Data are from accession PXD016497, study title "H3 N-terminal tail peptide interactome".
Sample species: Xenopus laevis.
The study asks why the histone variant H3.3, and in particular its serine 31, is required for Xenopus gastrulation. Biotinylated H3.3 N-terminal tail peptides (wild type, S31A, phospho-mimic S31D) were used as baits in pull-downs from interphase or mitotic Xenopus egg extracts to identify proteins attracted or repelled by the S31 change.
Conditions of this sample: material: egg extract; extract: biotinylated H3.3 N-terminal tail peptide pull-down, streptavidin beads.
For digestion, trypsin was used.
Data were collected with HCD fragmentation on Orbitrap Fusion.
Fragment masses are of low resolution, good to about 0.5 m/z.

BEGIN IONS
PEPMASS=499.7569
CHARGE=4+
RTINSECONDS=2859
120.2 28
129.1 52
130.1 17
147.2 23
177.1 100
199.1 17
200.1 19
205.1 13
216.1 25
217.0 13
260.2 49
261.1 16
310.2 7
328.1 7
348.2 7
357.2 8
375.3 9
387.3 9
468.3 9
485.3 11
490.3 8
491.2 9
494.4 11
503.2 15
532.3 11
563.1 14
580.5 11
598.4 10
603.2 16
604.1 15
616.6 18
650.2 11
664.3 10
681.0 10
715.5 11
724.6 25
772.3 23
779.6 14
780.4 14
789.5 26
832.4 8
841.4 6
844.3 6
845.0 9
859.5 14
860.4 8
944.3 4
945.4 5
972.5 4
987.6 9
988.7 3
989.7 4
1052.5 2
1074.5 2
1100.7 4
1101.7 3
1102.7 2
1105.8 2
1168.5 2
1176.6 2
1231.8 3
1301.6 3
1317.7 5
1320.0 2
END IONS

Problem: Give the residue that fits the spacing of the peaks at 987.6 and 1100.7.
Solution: The residue matching the gap of 113.1 is leucine or isoleucine (L/I), residue mass 113.1.

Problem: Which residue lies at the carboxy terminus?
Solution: Lysine (K)

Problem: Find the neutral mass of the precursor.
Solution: The expression (m/z − 1.00728) × 4 evaluates to 1994.998 Da.

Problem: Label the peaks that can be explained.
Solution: Imm-F 120.2, y1-H2O+ 129.1, y1+ 147.2, a2+ 177.1, b2+ 205.1, y2+ 260.2, y3-H2O+ 357.2, y3+ 375.3, y4-H2O+ or y8-H2O++ 485.3, y8++ 494.4, y4+ 503.2, b5-NH3+ 532.3, y5-H2O+ or y15+++ 598.4, y10++ 616.6, y11++ 681.0, y12-H2O++ 715.5, y12++ 724.6, y7-H2O+ 841.4, y7+ 859.5, y7+ iso1 860.4, y8+ 987.6, y8+ iso1 988.7, y9+ 1100.7, y9+ iso1 1101.7, y10+ 1231.8

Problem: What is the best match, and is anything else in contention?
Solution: {"GFSQESEMLKDQIKDLK": "99%"}

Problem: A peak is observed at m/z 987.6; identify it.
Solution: Assignment for m/z 987.6: y8+, i.e. the last 8 residues (KDQIKDLK), charge 1+.

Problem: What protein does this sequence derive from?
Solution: LOC100037176 protein (LOC100037176, A2VD69), residues 562 to 578.